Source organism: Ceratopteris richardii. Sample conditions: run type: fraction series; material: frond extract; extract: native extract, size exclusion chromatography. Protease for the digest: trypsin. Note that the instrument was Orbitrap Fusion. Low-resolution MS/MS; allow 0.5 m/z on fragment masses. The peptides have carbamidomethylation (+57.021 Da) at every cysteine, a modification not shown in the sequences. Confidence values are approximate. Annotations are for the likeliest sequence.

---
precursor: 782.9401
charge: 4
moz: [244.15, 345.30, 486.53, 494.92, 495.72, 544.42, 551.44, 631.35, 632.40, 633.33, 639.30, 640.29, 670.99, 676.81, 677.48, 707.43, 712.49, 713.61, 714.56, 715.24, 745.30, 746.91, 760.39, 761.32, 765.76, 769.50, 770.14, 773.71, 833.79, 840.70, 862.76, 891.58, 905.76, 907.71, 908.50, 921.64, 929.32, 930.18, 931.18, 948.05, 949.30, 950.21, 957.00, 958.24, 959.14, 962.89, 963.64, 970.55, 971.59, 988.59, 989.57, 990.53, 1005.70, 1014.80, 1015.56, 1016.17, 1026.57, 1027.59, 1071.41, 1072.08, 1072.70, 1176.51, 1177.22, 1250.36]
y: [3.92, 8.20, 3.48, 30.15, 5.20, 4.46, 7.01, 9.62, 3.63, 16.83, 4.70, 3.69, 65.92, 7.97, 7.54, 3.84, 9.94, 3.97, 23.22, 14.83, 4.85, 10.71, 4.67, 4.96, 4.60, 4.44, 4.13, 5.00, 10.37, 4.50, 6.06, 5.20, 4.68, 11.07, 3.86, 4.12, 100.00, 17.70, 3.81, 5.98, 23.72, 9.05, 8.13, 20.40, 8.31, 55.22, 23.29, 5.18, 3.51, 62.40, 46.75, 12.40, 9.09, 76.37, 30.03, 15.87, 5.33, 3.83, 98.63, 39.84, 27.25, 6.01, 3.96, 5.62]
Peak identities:
| m/z | ion |
|---|---|
| 244.15 | y2 +PK |
| 345.30 | y3 +T |
| 544.42 | y5 +QA |
| 631.35 | y6 +S |
| 891.58 | y8 +LF |
| 988.59 | y9 +P |
| 494.92 | y9(2+) |
| 551.44 | y10(2+) +L |
| 715.24 | y13(2+) +ITI |
| 1026.57 | b10 |
| 907.71 | b19(2+) |
| 958.24 | b20(2+) +T |
| 1014.80 | b21(2+) +I |
| 1071.41 | b22(2+) +L |
| 714.56 | b22(3+) |
| 746.91 | b23(3+) +P |
| 833.79 | b25(3+) +LF |
| 929.32 | b28(3+) +SQA |
| 962.89 | b29(3+) +T |
| 760.39 | y7-H2O |
| 761.32 | y7-NH3 |
| 970.55 | y9-H2O |
| 949.30 | b20-H2O(2+) |
| 1005.70 | b21-H2O(2+) |
| 632.40 | y6 isotope |
| 989.57 | y9 isotope |
| 1027.59 | b10 isotope |
Sequence: KGLAVEDVDVPVVGGHAGITILPLFSQATPK [90%]
Mods: none
Formula: C143H234N36O42
Precursor error: +1.0 ppm
Explained intensity: 62%
Source protein: Malate dehydrogenase (KP509_16G039200, A0A8T2SYX5)
Neutral mass: 3127.731 Da
Order not shown by the fragments: K1-V10, P11-G18, L24-F25, Q27-A28, P30-K31